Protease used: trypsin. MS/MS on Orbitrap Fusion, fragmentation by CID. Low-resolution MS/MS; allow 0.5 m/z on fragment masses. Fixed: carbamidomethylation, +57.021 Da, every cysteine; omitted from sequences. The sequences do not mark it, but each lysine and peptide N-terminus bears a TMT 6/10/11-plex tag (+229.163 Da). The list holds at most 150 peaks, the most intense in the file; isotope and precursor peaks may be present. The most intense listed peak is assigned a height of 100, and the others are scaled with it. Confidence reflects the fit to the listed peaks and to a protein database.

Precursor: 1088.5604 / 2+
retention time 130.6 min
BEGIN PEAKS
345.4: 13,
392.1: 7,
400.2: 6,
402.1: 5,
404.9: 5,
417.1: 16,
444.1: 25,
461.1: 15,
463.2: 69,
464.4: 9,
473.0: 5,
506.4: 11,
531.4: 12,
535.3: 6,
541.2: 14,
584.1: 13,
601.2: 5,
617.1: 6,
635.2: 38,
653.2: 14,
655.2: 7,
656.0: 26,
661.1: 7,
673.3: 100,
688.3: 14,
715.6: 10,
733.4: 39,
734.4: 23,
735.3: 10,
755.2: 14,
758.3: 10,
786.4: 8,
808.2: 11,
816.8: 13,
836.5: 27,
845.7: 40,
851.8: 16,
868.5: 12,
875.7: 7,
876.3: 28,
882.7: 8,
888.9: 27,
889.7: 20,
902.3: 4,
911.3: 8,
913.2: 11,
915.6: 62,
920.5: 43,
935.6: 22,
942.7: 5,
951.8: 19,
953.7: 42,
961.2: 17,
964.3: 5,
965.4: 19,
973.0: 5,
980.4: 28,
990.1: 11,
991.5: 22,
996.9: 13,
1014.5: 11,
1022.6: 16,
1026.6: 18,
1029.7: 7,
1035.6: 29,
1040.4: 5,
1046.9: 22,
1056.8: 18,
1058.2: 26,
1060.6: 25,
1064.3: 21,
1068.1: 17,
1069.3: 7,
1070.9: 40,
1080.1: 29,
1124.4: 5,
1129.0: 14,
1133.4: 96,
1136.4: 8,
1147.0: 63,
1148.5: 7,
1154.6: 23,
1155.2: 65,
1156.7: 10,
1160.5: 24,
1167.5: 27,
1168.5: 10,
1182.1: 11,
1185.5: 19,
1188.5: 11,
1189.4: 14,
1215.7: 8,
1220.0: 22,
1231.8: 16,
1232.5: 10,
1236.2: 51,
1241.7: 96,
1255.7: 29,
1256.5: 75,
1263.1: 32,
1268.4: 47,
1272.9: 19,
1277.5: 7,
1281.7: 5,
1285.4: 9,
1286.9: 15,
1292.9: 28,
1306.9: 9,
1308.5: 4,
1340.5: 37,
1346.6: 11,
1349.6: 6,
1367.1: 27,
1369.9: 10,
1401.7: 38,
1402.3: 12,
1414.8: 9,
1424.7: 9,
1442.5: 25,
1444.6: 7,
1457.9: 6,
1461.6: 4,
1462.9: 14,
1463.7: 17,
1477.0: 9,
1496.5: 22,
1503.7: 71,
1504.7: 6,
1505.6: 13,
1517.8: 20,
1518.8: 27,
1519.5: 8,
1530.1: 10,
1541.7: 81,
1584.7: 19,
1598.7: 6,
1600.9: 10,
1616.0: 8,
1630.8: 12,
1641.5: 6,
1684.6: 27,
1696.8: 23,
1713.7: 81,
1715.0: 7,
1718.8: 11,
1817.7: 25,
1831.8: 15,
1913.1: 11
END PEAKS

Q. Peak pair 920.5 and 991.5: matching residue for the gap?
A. The gap is 71.0, which matches alanine (A), residue mass 71.0.

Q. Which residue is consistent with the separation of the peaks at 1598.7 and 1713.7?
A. Gap 115.0: aspartate (D), residue mass 115.0.

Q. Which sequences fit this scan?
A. DVNDYVSYAWVGDSK
Estimated confidence: 90%

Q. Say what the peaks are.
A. b2 (444.1); y2 (463.2); y2 isotope (464.4); b3-NH3 (541.2); y4 (635.2); b4-H2O (655.2); b4 (673.3); y6 (920.5); y7 (991.5); b7 (1022.6); y8 (1154.6); b8-H2O (1167.5); b8-H2O isotope (1168.5); b8 (1185.5); y9 (1241.7); b9 (1256.5); y10 (1340.5); b10-H2O (1424.7); b10 (1442.5); y11 (1503.7); y11 isotope (1504.7); b11 (1541.7); b12 (1598.7); b13-NH3 (1696.8); b13 (1713.7); y14 (1831.8)

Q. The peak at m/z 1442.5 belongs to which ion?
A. m/z 1442.5 represents b10, namely the first 10 residues (DVNDYVSYAW), charge 1+.

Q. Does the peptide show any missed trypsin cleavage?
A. No missed cleavages.